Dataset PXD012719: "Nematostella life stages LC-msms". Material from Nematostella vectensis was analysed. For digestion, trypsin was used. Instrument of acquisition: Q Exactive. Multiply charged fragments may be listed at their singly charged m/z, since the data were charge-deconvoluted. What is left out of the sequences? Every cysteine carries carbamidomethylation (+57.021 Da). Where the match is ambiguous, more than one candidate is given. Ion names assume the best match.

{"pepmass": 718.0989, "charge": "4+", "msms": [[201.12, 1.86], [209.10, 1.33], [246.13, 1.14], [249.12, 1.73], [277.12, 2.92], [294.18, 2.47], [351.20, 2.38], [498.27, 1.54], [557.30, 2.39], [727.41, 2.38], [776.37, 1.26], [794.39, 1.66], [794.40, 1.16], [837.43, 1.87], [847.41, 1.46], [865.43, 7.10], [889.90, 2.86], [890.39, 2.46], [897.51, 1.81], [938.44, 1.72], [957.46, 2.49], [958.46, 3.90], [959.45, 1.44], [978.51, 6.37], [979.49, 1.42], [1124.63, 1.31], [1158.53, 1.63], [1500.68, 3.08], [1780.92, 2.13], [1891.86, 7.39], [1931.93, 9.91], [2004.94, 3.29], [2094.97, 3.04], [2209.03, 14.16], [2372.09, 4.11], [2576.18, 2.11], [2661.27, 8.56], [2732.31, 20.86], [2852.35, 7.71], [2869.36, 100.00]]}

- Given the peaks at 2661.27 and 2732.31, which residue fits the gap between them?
  The residue mass of alanine (A) is 71.04, which matches the gap of 71.04.

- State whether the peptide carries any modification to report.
  None to report.

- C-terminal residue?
  Lysine, written K.

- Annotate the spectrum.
  y2 +FK: 294.18
y3 +G: 351.20
y4 +F: 498.27
y7 +YNY: 938.44
y11: 1500.68
y13(2+) +YD: 889.90
y14 +I: 1891.86
y15 +I: 2004.94
y21: 2661.27
y22 +A: 2732.31
b2 +HA: 209.10
b7: 794.39
b8 +A: 865.43
b9 +I: 978.51
b16: 1931.93
b17 +Y: 2094.97
b18 +N: 2209.03
b19 +Y: 2372.09
b21 +FG: 2576.18
b7-H2O: 776.37
b8-H2O: 847.41
b16-H2O(2+): 957.46
a8: 837.43
prec: 2869.36

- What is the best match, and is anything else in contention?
  HADRLNSAIIYDRDYQYNYFGFK (prob. 99%)